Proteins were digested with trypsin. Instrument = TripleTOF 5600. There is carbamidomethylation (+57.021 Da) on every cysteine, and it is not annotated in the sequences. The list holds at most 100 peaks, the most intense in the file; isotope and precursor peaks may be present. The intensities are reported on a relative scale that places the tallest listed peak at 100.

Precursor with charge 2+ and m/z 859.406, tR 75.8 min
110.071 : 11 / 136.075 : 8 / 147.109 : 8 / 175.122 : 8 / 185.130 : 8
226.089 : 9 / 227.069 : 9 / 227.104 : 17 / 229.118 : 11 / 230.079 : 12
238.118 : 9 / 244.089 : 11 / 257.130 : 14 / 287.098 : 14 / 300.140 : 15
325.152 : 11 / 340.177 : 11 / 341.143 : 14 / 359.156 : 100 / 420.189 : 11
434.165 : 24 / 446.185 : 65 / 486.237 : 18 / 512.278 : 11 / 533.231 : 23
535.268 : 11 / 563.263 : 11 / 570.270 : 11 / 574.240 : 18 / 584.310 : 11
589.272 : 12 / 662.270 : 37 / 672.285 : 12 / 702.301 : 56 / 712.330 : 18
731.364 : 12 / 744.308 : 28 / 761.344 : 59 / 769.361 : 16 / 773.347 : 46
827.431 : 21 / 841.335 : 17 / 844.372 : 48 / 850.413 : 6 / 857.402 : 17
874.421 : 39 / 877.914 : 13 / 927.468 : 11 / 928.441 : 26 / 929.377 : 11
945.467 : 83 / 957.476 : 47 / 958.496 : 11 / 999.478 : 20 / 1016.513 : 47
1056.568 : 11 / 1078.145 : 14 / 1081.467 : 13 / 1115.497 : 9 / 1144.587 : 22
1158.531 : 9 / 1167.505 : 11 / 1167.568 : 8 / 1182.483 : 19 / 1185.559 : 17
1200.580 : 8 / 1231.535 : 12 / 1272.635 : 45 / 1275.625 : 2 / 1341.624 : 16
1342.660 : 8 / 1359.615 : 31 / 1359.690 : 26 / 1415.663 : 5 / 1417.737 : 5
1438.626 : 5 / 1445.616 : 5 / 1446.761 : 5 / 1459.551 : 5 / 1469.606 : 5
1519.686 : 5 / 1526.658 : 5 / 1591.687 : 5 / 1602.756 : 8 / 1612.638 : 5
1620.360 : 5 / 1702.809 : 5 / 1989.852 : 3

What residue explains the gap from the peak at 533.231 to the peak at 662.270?
Measured gap 129.039 versus residue mass 129.043: a match to glutamate (E).

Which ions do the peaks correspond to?
359.156 (y3 +PEN); 446.185 (y4 +S); 574.240 (y5 +Q); 702.301 (y6 +Q); 773.347 (y7 +A); 844.372 (y8 +A); 957.476 (y9 +L); 1185.559 (y11 +EV); 230.079 (b2 +ND); 287.098 (b3 +G); 434.165 (b4 +F); 533.231 (b5 +V); 662.270 (b6 +E); 761.344 (b7 +V); 874.421 (b8 +L); 945.467 (b9 +A); 1016.513 (b10 +A); 1272.635 (b12 +QQ); 244.089 (y2-H2O); 341.143 (y3-H2O); 1167.568 (y11-H2O); 744.308 (b7-NH3); 857.402 (b8-NH3); 927.468 (b9-H2O); 928.441 (b9-NH3); 999.478 (b10-NH3); 1341.624 (b13-H2O); 850.413 (p-H2O²⁺); 227.104 (int. PE); 229.118 (int. VE)

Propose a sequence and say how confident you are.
{"NDGFVEVLAAQQSPEN": "confident, 99%"}

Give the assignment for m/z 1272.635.
m/z: 1272.635 | Ion: b12 | Description: the first 12 residues (NDGFVEVLAAQQ), charge 1+

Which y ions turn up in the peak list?
y3, y4, y5, y6, y7, y8, y9 and y11.

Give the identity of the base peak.
The ion at m/z 359.156 is y3, corresponding to the last 3 residues (PEN), charge 1+.